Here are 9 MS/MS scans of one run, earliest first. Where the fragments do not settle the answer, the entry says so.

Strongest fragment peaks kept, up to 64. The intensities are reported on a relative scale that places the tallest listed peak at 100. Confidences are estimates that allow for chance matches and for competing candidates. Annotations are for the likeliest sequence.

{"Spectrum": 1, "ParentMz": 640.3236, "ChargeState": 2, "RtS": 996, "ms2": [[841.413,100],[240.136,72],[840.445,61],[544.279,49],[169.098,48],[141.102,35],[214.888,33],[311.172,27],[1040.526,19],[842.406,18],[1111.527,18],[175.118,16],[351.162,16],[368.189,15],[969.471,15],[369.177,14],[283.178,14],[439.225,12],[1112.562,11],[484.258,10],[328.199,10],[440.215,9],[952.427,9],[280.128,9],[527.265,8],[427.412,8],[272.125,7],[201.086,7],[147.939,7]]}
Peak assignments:
| m/z | ion |
|---|---|
| 175.118 | y1 |
| 544.279 | y6 |
| 841.413 | y9 |
| 969.471 | y10 |
| 1040.526 | y11 |
| 1111.527 | y12 |
| 169.098 | b2 |
| 240.136 | b3 |
| 311.172 | b4 |
| 439.225 | b5 |
| 527.265 | y6-NH3 |
| 141.102 | a2 |
| 283.178 | a4 |
| 201.086 | AQ(+0.98) internal |
| 368.189 | PAAQ internal |
First choice: APAAQPAQ(+0.98)PGSAGR, strong
Matched intensity: 67%; Measured neutral mass: 1278.633 Da

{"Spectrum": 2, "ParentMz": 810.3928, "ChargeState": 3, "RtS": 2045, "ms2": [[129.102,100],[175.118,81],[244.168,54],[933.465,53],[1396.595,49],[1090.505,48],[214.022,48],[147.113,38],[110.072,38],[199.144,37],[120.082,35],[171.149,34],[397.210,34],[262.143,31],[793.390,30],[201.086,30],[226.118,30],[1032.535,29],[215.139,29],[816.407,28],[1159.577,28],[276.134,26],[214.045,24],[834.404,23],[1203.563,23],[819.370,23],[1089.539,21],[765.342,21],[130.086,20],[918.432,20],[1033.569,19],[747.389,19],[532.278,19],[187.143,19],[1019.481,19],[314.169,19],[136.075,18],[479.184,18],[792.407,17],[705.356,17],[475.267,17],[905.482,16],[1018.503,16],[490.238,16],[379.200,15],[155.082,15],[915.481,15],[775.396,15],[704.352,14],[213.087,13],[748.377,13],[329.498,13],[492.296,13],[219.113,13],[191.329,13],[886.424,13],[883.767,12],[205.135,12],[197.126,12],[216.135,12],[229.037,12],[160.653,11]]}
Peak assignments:
| m/z | ion |
|---|---|
| 147.113 | y1 |
| 262.143 | y2 |
| 819.370 | y7 |
| 918.432 | y8 |
| 1396.595 | y12 |
| 475.267 | b5 |
| 747.389 | b9 |
| 834.404 | b10 |
| 933.465 | b11 |
| 1032.535 | b12 |
| 1019.481 | b21++ |
| 129.102 | y1-H2O |
| 130.086 | y1-NH3 |
| 816.407 | b10-H2O |
| 915.481 | b11-H2O |
| 905.482 | a11 |
| 276.134 | GFA internal |
| 314.169 | EAL internal |
| 479.184 | PDEH internal |
| 110.072 | H immonium |
| 120.082 | F immonium |
First choice: KGFAATGGGSVVPDEHVEALDEDK with an M+1 precursor, strong
Matched intensity: 41%; Source protein: ATP synthase subunit alpha (atpA, P9WPU7); Organism: Mycobacterium tuberculosis; Measured neutral mass: 2428.157 Da (M+1 peak)

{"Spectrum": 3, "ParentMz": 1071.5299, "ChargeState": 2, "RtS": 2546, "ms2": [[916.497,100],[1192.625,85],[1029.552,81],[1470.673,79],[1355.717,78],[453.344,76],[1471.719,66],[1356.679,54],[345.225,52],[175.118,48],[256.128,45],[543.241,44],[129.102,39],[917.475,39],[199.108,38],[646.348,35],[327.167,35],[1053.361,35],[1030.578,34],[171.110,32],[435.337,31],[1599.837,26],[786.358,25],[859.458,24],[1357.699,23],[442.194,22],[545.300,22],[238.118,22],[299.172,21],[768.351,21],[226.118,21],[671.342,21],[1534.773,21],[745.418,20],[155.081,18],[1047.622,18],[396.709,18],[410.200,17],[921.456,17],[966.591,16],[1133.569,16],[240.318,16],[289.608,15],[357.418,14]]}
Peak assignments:
| m/z | ion |
|---|---|
| 175.118 | y1 |
| 345.225 | y3 |
| 545.300 | y5 |
| 646.348 | y6 |
| 745.418 | y7 |
| 859.458 | y8 |
| 916.497 | y9 |
| 1029.552 | y10 |
| 1192.625 | y11 |
| 1355.717 | y12 |
| 199.108 | b2 |
| 256.128 | b3 |
| 327.167 | b4 |
| 543.241 | b6 |
| 671.342 | b7 |
| 786.358 | b8 |
| 238.118 | b3-H2O |
| 410.200 | b5-H2O |
| 768.351 | b8-H2O |
| 171.110 | a2 |
| 299.172 | a4 |
| 155.081 | PG internal |
| 226.118 | PGA internal |
| 442.194 | PGATD internal |
First choice: TPGATDKDYYLGNVTAEGLR with an M+1 precursor, very strong
Matched intensity: 59%; Source protein: NADH-quinone oxidoreductase subunit I (nuoI, P9WJG9); Organism: Mycobacterium tuberculosis; Measured neutral mass: 2141.045 Da (M+1 peak)

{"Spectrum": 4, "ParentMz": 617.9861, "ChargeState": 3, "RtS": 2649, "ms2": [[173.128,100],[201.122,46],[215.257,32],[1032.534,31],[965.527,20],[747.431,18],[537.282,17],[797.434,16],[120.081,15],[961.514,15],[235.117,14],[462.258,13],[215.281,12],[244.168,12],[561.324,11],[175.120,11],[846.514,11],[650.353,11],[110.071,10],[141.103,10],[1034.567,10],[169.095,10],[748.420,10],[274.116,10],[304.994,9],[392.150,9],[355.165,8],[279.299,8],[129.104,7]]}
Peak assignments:
| m/z | ion |
|---|---|
| 175.120 | y1 |
| 537.282 | y5 |
| 797.434 | y7 |
| 965.527 | y9 |
| 110.071 | H immonium |
| 120.081 | F immonium |
First choice: TWHPHQVPAFLAAGYR with an M+1 precursor, strong
Matched intensity: 18%; Source protein: Putative non-heme bromoperoxidase BpoC (bpoC, P9WNH1); Organism: Mycobacterium tuberculosis; Measured neutral mass: 1850.936 Da (M+1 peak)

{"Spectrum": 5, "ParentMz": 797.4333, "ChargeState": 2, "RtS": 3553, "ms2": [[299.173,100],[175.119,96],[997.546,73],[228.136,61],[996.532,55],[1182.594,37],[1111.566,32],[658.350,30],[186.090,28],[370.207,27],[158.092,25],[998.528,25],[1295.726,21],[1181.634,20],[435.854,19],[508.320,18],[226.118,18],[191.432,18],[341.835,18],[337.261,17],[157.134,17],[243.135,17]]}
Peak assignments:
| m/z | ion |
|---|---|
| 175.119 | y1 |
| 658.350 | y6 |
| 996.532 | y9 |
| 1111.566 | y10 |
| 1182.594 | y11 |
| 228.136 | b2 |
| 299.173 | b3 |
| 158.092 | y1-NH3 |
| 226.118 | PQ internal |
| 370.207 | NAIA internal |
First choice: INAIAN(+0.98)PQLPTVGER, weak; alternatively INAIANPQ(+0.98)LPTVGER, weak
Source protein: Polyribonucleotide nucleotidyltransferase (pnp, P9WI57); Organism: Mycobacterium tuberculosis; Measured neutral mass: 1592.852 Da

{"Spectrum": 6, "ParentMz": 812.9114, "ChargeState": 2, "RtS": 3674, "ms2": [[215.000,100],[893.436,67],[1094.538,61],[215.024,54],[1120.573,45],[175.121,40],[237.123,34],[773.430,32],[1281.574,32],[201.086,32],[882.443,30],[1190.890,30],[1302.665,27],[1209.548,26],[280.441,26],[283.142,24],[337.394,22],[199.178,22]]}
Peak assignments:
| m/z | ion |
|---|---|
| 175.121 | y1 |
| 882.443 | y7 |
| 1094.538 | y9 |
| 1209.548 | y10 |
First choice: LSITDPDNPVNWPR with an M+1 precursor, strong
Matched intensity: 22%; Source protein: Nitrate reductase alpha subunit (narG, P9WJQ3); Organism: Mycobacterium tuberculosis; Measured neutral mass: 1623.808 Da (M+1 peak)

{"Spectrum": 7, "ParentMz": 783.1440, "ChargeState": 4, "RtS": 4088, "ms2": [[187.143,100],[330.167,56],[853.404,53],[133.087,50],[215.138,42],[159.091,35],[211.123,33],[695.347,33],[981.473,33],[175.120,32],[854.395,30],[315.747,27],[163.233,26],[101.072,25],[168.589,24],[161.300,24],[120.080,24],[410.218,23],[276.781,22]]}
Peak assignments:
| m/z | ion |
|---|---|
| 175.120 | y1 |
| 695.347 | y5 |
| 853.404 | y7 |
| 981.473 | y8 |
| 215.138 | b2 |
| 330.167 | b3 |
| 187.143 | a2 |
| 101.072 | Q immonium |
| 159.091 | W immonium |
First choice: TLDLWAEALQAHKDEAIEIQSAEVYER with an M+1 precursor, weak
Measured neutral mass: 3128.547 Da (M+1 peak)

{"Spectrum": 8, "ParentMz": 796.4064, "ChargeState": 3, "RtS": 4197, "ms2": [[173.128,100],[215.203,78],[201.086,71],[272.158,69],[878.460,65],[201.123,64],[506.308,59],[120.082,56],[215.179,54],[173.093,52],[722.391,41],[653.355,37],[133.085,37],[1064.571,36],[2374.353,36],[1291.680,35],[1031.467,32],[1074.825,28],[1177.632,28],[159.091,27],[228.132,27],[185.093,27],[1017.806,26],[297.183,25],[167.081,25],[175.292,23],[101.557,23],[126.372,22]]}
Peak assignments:
| m/z | ion |
|---|---|
| 506.308 | y4 |
| 722.391 | y6 |
| 878.460 | y8 |
| 1064.571 | y10 |
| 1291.680 | y12 |
| 201.086 | b2 |
| 173.093 | a2 |
| 120.082 | F immonium |
First choice: AESPSELPHFNLSVGVTDAFLR with an M+1 precursor, strong
Matched intensity: 34%; Source protein: Vitamin B12-dependent ribonucleoside-diphosphate reductase (nrdZ, P9WH77); Organism: Mycobacterium tuberculosis; Measured neutral mass: 2386.197 Da (M+1 peak)

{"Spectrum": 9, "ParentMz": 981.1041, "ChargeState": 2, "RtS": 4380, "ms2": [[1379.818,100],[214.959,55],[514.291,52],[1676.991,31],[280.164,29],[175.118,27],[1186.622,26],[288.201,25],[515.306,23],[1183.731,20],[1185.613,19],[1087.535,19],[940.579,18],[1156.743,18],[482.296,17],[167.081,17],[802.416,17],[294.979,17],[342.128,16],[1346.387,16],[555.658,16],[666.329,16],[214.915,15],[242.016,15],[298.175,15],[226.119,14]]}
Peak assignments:
| m/z | ion |
|---|---|
| 175.118 | y1 |
| 940.579 | y9 |
| 1183.731 | y12 |
| 1379.818 | y14 |
| 1676.991 | y17 |
| 280.164 | PSL-H2O internal |
| 298.175 | PSL internal |
First choice: LAVPSLPVGSVLTVGLGKPR with an M+1 precursor, moderate
Measured neutral mass: 1960.194 Da (M+1 peak)

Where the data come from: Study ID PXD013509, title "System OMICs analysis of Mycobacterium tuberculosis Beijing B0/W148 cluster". Material from Mycobacterium tuberculosis was analysed. Sample conditions: material: cells; medium: Middlebrook 7H9 with OADC; extract: whole-cell lysate, in-gel trypsin digest. Peptides were produced with trypsin as the protease. Instrument used: Q Exactive.